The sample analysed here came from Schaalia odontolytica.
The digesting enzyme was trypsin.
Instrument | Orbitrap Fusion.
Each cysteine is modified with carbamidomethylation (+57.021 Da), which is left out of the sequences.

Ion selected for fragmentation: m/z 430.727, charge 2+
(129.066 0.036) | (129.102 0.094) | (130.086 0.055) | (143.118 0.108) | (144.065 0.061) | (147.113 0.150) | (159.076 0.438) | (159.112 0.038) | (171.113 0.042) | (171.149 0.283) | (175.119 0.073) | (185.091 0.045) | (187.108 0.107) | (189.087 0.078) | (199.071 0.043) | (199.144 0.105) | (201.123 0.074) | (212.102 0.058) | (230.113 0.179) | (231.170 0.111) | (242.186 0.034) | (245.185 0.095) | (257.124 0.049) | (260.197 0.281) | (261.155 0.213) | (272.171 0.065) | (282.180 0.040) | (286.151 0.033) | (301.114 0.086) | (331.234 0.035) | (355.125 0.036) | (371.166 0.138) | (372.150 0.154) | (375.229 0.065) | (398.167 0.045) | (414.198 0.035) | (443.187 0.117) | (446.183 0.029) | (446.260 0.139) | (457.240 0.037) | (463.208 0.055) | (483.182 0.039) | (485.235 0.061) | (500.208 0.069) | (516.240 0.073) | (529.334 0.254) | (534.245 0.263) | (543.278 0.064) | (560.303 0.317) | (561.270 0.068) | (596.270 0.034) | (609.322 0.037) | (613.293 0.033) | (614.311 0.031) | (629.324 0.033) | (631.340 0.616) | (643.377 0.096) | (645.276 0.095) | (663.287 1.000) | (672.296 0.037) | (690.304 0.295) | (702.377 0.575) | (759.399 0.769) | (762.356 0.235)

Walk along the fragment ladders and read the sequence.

The 2+ precursor at m/z 430.727 corresponds to a neutral mass of 859.439 Da.

y ladder from the C-terminus, baseline water + proton = 19.018:
y1 147.113: +128.095 = K
y2 260.197: +113.084 = L/I
y 446.260: +186.063 = a gap that may be W, or A + D, or E + G (this step gives no order)
y 560.303: +114.043 = N
y 631.340: +71.037 = A
y 702.377: +71.037 = A
y 759.399: +57.022 = G
Remaining mass between the last y ion and MH+: 101.05 = T

b ladder as read from the N-terminus, with a proton (1.007) as the base:
b2 159.076: +158.069 = a gap that may be A + S, or G + T (this step gives no order)
b3 230.113: +71.037 = A

Partial sequence: TGAAN[186.063 Da]LK. L stands for leucine or isoleucine, which have the same mass.

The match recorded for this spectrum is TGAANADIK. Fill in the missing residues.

AD accounts for the 186.063 gap (calc. 186.064).
Total: 859.440 Da calculated, 859.439 Da from the precursor.

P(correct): 99%
What each peak is: [(759.399, "y8"), (631.340, "y6"), (702.377, "y7"), (159.076, "b2"), (560.303, "y5"), (260.197, "y2"), (230.113, "b3"), (372.150, "int ANAD"), (147.113, "y1"), (446.260, "y4"), (129.102, "y1-H2O"), (301.114, "int NAD"), (543.278, "y5-NH3"), (212.102, "b3-H2O"), (130.086, "y1-NH3"), (257.124, "int AAN"), (398.167, "b5-NH3"), (129.066, "int GA"), (414.198, "int NADI"), (242.186, "y2-H2O"), (614.311, "y6-NH3")]